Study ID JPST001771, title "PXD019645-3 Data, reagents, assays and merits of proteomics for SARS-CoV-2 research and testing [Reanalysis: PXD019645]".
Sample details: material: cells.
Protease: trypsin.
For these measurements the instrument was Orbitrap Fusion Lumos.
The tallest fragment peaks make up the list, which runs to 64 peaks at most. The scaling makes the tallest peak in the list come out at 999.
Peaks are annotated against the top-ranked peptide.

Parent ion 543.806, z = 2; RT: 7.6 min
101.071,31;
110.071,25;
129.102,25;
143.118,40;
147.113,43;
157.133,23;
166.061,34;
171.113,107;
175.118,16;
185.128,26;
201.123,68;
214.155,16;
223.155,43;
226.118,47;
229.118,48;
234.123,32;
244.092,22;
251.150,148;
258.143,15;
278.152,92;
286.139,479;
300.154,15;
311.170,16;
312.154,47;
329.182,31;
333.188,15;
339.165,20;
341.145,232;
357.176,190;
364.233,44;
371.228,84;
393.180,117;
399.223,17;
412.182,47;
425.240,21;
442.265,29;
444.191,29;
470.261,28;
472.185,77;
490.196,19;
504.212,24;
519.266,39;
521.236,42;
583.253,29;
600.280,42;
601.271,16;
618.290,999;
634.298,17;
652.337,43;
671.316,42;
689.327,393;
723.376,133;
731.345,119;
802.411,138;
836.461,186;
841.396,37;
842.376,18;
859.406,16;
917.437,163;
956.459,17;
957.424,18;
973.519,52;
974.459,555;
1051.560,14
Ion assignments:
- 110.071: imm H
- 175.118: y_1
- 223.155: a_2
- 251.150: b_2
- 364.233: b_3
- 652.337: y_6
- 723.376: y_7
- 836.461: y_8
- 973.519: y_9
Ranking:
- LHLAGFSSVR, very likely, 90%
PTMs: none
Share of listed intensity explained: 12%
Residues whose order the peaks leave open: G5-V9
Probable second peptide in the scan: IGDLAPQDMK (2+, m/z 544.28): y_1 147.113, b_2 171.113, y_2 278.152, b_3 286.139, y_3 393.180, b_4 399.223, b_5 470.261, y_4 521.236, y_5 618.290, y_6 689.327, y_7 802.411, y_8 917.437, y_9 974.459